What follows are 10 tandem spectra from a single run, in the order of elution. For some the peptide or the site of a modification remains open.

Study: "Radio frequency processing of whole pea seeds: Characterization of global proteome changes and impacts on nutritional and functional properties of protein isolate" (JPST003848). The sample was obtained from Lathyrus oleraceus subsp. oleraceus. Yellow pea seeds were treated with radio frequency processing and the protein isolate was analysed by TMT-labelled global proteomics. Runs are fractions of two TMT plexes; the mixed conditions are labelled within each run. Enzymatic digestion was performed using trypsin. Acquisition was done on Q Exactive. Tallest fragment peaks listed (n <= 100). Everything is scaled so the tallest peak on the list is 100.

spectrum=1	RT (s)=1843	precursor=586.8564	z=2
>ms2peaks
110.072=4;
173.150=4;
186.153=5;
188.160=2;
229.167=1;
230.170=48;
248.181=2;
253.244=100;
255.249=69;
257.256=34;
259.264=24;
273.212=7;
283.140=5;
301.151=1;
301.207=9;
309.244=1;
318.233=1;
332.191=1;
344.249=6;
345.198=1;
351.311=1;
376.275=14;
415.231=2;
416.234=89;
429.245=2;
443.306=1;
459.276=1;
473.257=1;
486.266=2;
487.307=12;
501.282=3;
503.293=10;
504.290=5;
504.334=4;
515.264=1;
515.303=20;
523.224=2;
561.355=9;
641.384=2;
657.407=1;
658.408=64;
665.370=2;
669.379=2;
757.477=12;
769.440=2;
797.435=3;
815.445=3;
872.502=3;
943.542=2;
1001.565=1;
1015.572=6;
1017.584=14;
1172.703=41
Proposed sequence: (tmt)-ADVPGQK(tmt) 0.99
Molecular formula: C46[13C]8H91N11[15N]2O15
Calculated mass: 1171.6967 Da
Error: +1.3 ppm
Explained intensity: 52%
Taxon: Pisum sativum
What each peak is:
cleaved tag	230.170
a(1)	273.212
internal-PGQ	283.140
b(1)	301.207
y(1)	376.275
b(2)	416.234
a(3)	487.307
y(2)	504.334
b(3)	515.303
y(3)	561.355
y(4)-NH3	641.384
y(4)	658.408
b(5)	669.379
y(5)	757.477
a(6)	769.440
b(6)	797.435
y(6)	872.502
prec	1172.703

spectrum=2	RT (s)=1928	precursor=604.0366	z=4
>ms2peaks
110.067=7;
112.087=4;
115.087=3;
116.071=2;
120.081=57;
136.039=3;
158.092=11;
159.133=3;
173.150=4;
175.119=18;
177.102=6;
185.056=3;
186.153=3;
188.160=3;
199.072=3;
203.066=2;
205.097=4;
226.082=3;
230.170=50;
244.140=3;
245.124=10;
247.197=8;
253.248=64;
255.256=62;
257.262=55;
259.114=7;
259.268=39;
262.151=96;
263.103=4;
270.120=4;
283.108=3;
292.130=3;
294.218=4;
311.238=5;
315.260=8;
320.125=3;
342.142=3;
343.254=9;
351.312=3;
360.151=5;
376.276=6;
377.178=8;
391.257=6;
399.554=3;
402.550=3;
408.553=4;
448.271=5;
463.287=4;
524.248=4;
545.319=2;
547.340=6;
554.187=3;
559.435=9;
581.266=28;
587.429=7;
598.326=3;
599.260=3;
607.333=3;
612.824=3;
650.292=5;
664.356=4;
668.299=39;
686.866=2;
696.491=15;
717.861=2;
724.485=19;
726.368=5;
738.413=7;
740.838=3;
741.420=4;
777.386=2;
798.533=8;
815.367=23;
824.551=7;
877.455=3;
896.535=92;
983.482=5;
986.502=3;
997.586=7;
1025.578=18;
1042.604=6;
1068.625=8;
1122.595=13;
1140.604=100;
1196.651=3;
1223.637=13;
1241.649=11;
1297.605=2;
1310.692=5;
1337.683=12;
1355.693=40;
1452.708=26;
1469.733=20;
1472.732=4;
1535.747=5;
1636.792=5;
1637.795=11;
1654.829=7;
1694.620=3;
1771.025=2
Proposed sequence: (tmt)-K(tmt)HGDED(-h2o)TNNM(ox)FSGFDSR 0.50; or (tmt)-K(tmt)HGDEDT(-h2o)NNM(ox)FSGFDSR 0.35
Taxon: Pisum sativum
What each peak is, taking the likeliest candidate:
Imm-R-NH3	112.087
Imm-F	120.081
y(1)-NH3	158.092
y(1)	175.119
internal-GF-CO	177.102
internal-DS-H2O	185.056
internal-D(-h2o)T	199.072
internal-DS	203.066
internal-GF	205.097
cleaved tag	230.170
y(2)-H2O	244.140
y(2)-NH3	245.124
y(2)	262.151
internal-FD	263.103
internal-FSG	292.130
b(1)²⁺	294.218
internal-GFD	320.125
y(3)-NH3	360.151
y(3)	377.178
b(3)²⁺	391.257
b(7)³⁺	408.553
y(4)	524.248
a(1)	559.435
y(5)	581.266
b(1)	587.429
y(6)-H2O	650.292
y(6)	668.299
a(2)	696.491
b(2)	724.485
b(9)²⁺	726.368
y(7)	815.367
b(4)	896.535
a(5)	997.586
b(5)	1025.578
b(6)	1122.595
b(7)	1223.637
b(8)	1337.683

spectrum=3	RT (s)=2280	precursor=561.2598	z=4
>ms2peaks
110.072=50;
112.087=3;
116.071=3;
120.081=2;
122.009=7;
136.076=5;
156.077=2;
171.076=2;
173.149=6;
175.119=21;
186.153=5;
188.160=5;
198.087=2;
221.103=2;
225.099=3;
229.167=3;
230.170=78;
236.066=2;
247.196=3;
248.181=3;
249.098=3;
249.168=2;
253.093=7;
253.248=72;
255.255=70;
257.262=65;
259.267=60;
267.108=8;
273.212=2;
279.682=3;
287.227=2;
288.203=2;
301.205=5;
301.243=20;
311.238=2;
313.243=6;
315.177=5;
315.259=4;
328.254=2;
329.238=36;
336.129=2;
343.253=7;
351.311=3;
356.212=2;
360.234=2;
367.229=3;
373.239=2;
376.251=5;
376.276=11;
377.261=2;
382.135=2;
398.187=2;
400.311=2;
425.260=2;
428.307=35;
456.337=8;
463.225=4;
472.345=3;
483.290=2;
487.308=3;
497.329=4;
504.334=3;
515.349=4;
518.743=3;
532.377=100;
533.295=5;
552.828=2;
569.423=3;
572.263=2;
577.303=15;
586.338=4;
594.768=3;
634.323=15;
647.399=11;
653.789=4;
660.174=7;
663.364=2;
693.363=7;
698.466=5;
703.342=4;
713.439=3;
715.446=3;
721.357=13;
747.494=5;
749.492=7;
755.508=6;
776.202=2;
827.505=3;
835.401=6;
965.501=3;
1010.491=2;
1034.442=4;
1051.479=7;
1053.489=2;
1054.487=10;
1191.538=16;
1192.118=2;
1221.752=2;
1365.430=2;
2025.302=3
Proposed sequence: [+229.1629]-VVC[+45.9877]GSNTDHEC[+45.9877]EN[+0.9840]K[+229.1629]R 0.90
Taxon: Pisum sativum
What each peak is:
Imm-H	110.072
Imm-R-NH3	112.087
y(1)	175.119
cleaved tag	230.170
a(1)	301.243
b(1)	329.238
internal-DHE	382.135
a(2)	400.311
b(2)	428.307
y(5)²⁺	463.225
y(2)-NH3	515.349
y(6)-H2O²⁺	518.743
y(2)	532.377
b(3)	577.303
b(9)²⁺	594.768
b(4)	634.323
y(3)	647.399
y(8)²⁺	653.789
a(5)	693.363
b(5)-H2O	703.342
b(5)	721.357
b(6)	835.401
b(8)	1051.479
y(6)	1054.487
y(7)	1191.538

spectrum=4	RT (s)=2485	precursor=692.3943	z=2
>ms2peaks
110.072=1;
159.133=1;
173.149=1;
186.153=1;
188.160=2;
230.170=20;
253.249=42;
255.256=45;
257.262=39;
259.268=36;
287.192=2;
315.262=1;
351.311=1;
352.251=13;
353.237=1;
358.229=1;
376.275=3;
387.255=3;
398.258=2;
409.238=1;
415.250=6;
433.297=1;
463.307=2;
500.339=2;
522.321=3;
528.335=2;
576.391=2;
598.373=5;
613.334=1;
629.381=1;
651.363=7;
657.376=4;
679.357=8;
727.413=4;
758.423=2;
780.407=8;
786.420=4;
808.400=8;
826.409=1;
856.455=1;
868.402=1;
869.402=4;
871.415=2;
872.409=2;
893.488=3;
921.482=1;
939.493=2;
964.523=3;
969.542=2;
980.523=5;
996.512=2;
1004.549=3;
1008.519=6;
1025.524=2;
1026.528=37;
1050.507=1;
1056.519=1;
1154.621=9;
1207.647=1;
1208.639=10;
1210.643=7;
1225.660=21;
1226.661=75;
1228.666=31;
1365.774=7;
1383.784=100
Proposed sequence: (tmt)-GQIEELSK(tmt) and a sodium ion in place of a proton (+21.982 Da), position not fixed by the fragments 0.40
What each peak is:
cleaved tag	230.170
b(1)	287.192
y(1)	376.275
a(2)	387.255
b(2)	415.250
y(2)	463.307
a(3)	500.339
b(3)	528.335
y(3)	576.391
a(4)	629.381
b(4)	657.376
y(4)	727.413
a(5)	780.407
b(5)	808.400
y(5)	856.455
a(6)	893.488
b(6)	921.482
y(6)	969.542
a(7)	980.523
b(7)	1008.519
prec	1383.784

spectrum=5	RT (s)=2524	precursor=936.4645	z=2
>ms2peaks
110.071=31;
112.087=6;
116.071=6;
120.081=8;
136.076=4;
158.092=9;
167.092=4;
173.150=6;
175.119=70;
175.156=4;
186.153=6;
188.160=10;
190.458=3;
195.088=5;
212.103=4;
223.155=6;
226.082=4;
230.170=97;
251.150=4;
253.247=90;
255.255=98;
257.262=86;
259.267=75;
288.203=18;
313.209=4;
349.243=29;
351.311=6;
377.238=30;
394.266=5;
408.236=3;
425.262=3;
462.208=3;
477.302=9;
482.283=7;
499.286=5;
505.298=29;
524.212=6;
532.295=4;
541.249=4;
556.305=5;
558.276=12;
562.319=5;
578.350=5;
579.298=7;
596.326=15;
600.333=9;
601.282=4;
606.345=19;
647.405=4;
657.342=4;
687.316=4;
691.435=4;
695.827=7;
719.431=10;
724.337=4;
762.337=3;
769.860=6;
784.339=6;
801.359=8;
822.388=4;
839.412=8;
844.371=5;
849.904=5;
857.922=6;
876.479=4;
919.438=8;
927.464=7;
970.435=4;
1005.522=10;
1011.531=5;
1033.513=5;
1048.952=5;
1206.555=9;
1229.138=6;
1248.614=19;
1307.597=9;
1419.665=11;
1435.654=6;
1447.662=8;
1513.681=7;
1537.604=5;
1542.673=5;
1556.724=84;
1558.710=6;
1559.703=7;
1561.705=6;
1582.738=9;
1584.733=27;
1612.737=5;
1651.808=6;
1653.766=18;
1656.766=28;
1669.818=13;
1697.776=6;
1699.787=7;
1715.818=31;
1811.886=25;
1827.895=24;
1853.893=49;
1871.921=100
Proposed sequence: (tmt)-FQTLYENENGHIR and a sodium ion in place of a proton (+21.982 Da), position not fixed by the fragments 0.90
What each peak is:
Imm-H	110.071
Imm-R-NH3	112.087
Imm-F	120.081
Imm-Y	136.076
y(1)-NH3	158.092
y(1)	175.119
cleaved tag	230.170
y(2)	288.203
a(1)	349.243
b(1)	377.238
y(3)-NH3	408.236
y(3)	425.262
a(2)	477.302
y(4)	482.283
b(2)	505.298
a(3)	578.350
y(5)-NH3	579.298
y(5)	596.326
b(3)	606.345
a(4)	691.435
b(4)	719.431
y(7)-NH3	822.388
y(7)	839.412
prec-H2O²⁺	927.464
a(6)	1005.522
b(6)	1033.513
a(10)	1419.665
b(10)	1447.662
a(11)	1556.724
b(11)	1584.733
prec	1871.921

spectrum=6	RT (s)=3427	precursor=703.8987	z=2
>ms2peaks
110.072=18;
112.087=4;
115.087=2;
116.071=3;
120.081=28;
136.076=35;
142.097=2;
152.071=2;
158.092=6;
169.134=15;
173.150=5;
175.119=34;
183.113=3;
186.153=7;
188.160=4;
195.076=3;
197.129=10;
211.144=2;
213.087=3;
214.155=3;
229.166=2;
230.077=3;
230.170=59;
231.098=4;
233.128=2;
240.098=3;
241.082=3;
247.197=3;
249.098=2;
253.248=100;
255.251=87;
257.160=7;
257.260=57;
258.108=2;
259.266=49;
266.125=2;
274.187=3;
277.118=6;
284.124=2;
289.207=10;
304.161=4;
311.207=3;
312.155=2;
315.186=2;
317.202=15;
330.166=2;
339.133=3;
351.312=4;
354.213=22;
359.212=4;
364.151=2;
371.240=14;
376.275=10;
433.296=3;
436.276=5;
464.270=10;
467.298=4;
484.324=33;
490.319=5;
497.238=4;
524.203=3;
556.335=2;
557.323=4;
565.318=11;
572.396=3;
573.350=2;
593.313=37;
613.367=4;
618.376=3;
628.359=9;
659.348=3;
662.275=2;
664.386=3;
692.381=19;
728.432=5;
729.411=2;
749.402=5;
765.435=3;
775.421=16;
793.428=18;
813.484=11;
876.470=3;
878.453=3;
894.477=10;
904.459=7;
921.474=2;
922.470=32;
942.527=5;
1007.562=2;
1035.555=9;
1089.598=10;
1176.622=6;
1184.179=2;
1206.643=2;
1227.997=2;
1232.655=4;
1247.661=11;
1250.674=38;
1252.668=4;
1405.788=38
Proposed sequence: (tmt)-SFEVTELPVR via the M+1 peak 0.99
Molecular formula: C61[13C]4H105N14[15N]O19
Calculated mass: 1404.7816 Da
Explained intensity: 45%
What each peak is:
Imm-R-NH3	112.087
Imm-F	120.081
y(1)-NH3	158.092
y(1)	175.119
cleaved tag	230.170
y(2)-NH3	257.160
y(2)	274.187
a(1)	289.207
internal-EVT-H2O	312.155
b(1)	317.202
internal-EVT	330.166
y(3)-NH3	354.213
y(3)	371.240
a(2)	436.276
b(2)	464.270
y(4)-NH3	467.298
y(4)	484.324
a(3)	565.318
b(3)	593.313
y(5)	613.367
a(4)	664.386
b(4)	692.381
a(5)	765.435
b(5)-H2O	775.421
b(5)	793.428
y(7)	813.484
a(6)	894.477
b(6)-H2O	904.459
b(6)	922.470
y(8)	942.527
a(7)	1007.562
b(7)	1035.555
y(9)	1089.598
prec	1405.788

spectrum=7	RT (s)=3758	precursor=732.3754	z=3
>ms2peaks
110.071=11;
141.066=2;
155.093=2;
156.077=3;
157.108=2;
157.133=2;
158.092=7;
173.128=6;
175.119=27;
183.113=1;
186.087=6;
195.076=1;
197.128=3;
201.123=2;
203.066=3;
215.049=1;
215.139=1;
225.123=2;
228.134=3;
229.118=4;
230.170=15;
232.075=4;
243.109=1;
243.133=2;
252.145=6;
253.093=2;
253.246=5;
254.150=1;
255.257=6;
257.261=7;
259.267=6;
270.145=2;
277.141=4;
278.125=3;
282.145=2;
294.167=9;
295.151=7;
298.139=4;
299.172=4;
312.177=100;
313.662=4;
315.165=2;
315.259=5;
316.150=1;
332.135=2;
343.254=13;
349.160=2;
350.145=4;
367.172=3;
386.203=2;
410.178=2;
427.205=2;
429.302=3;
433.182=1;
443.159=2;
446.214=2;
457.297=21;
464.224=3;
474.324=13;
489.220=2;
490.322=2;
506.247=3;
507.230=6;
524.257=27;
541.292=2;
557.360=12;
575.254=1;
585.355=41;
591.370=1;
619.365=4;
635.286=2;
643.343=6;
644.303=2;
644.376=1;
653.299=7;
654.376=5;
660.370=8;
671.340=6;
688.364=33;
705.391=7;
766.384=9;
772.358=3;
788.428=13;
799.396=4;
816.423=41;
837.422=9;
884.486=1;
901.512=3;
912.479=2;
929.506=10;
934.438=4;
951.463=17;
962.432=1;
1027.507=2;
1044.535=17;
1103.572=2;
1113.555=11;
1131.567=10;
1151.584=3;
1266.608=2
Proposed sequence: [+229.1629]-LNQCQLDSINALEPDHR 0.90
What each peak is:
Imm-H	110.071
y(1)-H2O	157.108
y(1)-NH3	158.092
internal-SI-CO	173.128
y(1)	175.119
internal-SI-H2O	183.113
internal-NA	186.087
internal-SI	201.123
internal-DS	203.066
internal-LE-CO	215.139
internal-LE-H2O	225.123
internal-IN	228.134
internal-LD	229.118
cleaved tag	230.170
internal-QC	232.075
internal-NQ	243.109
internal-LE	243.133
internal-DH	253.093
y(2)-H2O	294.167
y(2)-NH3	295.151
internal-LDS-H2O	298.139
internal-INA	299.172
y(2)	312.177
internal-SIN	315.165
a(1)	315.259
internal-LDS	316.150
b(1)	343.254
internal-PDH	350.145
internal-SINA	386.203
y(3)-NH3	410.178
y(3)	427.205
a(2)	429.302
b(2)	457.297
y(4)-H2O	506.247
y(4)-NH3	507.230
y(4)	524.257
a(3)	557.360
b(3)	585.355
y(5)-H2O	635.286
y(5)	653.299
a(4)	660.370
b(4)-NH3	671.340
b(4)	688.364
y(6)	766.384
a(5)	788.428
b(5)-NH3	799.396
b(5)	816.423
y(7)	837.422
a(6)	901.512
b(6)-NH3	912.479
b(6)	929.506
y(8)-NH3	934.438
y(8)	951.463
b(7)-NH3	1027.507
b(7)	1044.535
a(8)	1103.572
b(8)-H2O	1113.555
b(8)	1131.567
y(10)	1151.584
y(11)	1266.608

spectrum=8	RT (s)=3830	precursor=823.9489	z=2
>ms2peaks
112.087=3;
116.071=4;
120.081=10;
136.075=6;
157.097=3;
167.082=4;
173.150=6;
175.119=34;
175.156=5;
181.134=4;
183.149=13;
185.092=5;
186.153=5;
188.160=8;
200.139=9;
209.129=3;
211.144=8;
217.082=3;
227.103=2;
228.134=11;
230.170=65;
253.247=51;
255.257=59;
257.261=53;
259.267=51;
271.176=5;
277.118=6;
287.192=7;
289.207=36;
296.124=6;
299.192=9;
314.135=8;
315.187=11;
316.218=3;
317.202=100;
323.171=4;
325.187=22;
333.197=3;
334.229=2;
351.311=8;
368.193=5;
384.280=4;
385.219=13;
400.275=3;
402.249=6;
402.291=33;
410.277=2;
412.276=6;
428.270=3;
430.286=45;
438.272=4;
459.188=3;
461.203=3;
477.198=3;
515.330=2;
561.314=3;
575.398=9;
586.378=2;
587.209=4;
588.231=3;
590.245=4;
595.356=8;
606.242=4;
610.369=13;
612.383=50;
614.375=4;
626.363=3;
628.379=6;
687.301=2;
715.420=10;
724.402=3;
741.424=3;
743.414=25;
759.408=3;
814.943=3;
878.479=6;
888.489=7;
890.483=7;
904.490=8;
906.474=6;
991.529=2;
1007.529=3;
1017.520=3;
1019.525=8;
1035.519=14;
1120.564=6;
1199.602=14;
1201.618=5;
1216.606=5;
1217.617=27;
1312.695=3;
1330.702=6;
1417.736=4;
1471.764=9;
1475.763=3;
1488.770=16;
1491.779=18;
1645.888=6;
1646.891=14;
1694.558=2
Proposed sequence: not identified

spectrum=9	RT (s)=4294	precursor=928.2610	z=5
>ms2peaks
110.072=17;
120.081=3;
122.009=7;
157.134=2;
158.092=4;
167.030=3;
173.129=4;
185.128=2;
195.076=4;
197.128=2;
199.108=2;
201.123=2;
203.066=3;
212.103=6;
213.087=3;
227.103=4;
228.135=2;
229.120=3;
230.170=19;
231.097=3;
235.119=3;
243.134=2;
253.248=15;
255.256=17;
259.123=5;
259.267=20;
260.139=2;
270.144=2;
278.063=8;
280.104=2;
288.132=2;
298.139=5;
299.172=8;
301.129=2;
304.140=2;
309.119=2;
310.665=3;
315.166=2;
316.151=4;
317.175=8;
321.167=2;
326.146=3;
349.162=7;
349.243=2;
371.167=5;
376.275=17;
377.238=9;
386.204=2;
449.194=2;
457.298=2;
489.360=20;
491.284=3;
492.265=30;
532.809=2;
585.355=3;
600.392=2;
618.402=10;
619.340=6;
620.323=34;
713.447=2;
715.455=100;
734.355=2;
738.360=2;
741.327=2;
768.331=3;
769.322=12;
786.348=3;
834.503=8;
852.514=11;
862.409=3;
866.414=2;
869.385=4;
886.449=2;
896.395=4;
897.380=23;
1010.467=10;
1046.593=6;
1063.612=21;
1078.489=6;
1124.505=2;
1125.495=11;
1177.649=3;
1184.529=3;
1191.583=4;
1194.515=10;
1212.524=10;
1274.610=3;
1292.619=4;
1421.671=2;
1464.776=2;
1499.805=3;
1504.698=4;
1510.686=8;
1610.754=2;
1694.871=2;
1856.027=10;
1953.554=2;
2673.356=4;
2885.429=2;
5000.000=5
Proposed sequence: [+229.1629]-FN[+0.9840]QC[+45.9877]QLDSINALEPDHRVESEAGLTETWNPNHPELK[+229.1629] 0.80; or [+229.1629]-FNQ[+0.9840]C[+45.9877]QLDSINALEPDHRVESEAGLTETWNPNHPELK[+229.1629] 0.05
What each peak is, taking the likeliest candidate:
Imm-H	110.072
Imm-F	120.081
internal-AL-CO	157.134
internal-SI-CO	173.129
internal-AL	185.128
internal-EP-CO	199.108
internal-SI	201.123
internal-DS	203.066
internal-NP	212.103
internal-PD	213.087
internal-EP	227.103
internal-IN	228.135
internal-LD	229.120
cleaved tag	230.170
internal-TE	231.097
internal-HP	235.119
internal-LE	243.134
internal-TW-CO	260.139
internal-QC[+45.9877]	278.063
internal-TW	288.132
internal-LDS-H2O	298.139
internal-INA	299.172
internal-WN	301.129
internal-SIN	315.166
internal-LDS	316.151
internal-NPN	326.146
internal-PNH	349.162
a(1)	349.243
y(1)	376.275
b(1)	377.238
internal-SINA	386.204
y(2)	489.360
b(2)	492.265
y(3)-H2O	600.392
y(3)	618.402
b(3)	620.323
y(4)	715.455
internal-PDHRVE	734.355
a(4)	741.327
b(4)	769.322
y(5)-H2O	834.503
y(5)	852.514
a(5)	869.385
b(5)	897.380
b(6)	1010.467
y(7)	1063.612
b(7)	1125.495
y(8)	1177.649
a(8)	1184.529
b(8)-H2O	1194.515
b(8)	1212.524
y(10)	1464.776
b(11)	1510.686
y(12)	1694.871
y(21)	2673.356
y(23)	2885.429

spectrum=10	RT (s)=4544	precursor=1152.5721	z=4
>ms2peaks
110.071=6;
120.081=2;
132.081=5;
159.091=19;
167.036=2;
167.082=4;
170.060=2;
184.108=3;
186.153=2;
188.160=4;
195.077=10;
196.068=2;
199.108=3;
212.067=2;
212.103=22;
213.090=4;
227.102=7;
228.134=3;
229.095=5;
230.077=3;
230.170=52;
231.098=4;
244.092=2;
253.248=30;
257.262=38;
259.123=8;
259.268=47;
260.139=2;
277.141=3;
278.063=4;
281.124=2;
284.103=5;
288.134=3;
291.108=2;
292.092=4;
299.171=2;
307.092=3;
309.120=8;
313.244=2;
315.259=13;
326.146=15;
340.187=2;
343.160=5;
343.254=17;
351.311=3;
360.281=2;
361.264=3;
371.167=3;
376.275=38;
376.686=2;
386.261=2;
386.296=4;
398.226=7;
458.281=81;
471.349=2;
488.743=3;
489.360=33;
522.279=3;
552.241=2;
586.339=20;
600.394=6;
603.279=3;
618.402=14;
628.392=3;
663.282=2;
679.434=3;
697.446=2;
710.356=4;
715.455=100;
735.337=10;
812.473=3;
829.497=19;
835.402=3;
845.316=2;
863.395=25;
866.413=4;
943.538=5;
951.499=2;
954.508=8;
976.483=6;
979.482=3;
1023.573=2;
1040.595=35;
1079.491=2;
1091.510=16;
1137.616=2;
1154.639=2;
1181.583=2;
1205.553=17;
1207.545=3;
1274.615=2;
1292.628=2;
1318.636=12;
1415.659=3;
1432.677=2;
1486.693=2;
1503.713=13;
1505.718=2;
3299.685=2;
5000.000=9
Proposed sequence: [+229.1629]-LN[+0.9840]QC[+45.9877]QLDNINALEPDHRVESEAGLTETWNPNNPELK[+229.1629] 0.90
What each peak is:
Imm-H	110.071
Imm-W	159.091
internal-NP-CO	184.108
internal-EP-CO	199.108
internal-NP	212.103
internal-EP	227.102
internal-NI	228.134
internal-NN	229.095
internal-DN	230.077
cleaved tag	230.170
internal-TE	231.098
internal-N[+0.9840]Q	244.092
internal-TW-CO	260.139
internal-QC[+45.9877]	278.063
internal-TW	288.134
internal-INA	299.171
a(1)	315.259
internal-NPN	326.146
internal-LEP	340.187
internal-LDN	343.160
b(1)	343.254
y(1)	376.275
b(2)	458.281
y(2)-H2O	471.349
y(2)	489.360
internal-HRVE	522.279
internal-PNNPE	552.241
b(3)	586.339
y(3)-H2O	600.394
y(3)	618.402
y(4)-H2O	697.446
y(4)	715.455
b(4)	735.337
y(5)-NH3	812.473
y(5)	829.497
a(5)	835.402
b(5)	863.395
y(6)	943.538
b(6)	976.483
b(24)³⁺	979.482
y(7)-NH3	1023.573
y(7)	1040.595
b(7)	1091.510
y(8)-NH3	1137.616
y(8)	1154.639
b(8)	1205.553
b(20)-H2O²⁺	1274.615
b(9)	1318.636
b(10)-NH3	1415.659
b(10)	1432.677
b(11)-NH3	1486.693
b(11)	1503.713